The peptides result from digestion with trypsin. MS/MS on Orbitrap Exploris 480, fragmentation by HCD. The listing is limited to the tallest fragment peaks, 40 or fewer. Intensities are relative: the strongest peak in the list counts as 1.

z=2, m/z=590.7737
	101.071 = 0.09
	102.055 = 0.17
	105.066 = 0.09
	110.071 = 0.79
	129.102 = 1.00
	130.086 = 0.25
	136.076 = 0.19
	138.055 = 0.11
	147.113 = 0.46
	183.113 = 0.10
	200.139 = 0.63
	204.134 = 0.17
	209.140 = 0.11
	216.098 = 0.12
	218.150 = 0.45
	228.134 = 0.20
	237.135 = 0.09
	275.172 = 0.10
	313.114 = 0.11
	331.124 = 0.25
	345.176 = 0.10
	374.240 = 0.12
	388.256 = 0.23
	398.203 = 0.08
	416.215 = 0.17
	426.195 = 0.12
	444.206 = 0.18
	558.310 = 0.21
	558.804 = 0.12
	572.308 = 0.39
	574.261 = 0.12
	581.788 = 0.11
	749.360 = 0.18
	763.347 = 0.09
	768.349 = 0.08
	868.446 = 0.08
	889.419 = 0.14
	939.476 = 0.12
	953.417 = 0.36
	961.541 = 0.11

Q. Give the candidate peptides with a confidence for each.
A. NLGM[Oxidation]GC[Carbamidomethyl]ASVAGK
ID confidence: 99%

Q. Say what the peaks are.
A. 147.11 is y(1) | 204.13 is y(2) | 275.17 is y(3) | 374.24 is y(4) | 749.36 is y(8) | 953.42 is y(10) | 228.13 is b(2) | 129.10 is y(1)-18 | 130.09 is y(1)-17 | 889.42 is y(10)-64 | 200.14 is a(2)

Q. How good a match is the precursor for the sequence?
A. Calc. m/z 590.7761, error -4.0 ppm.

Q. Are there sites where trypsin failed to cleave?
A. There are none.

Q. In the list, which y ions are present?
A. y1, y2, y3, y4, y8 and y10.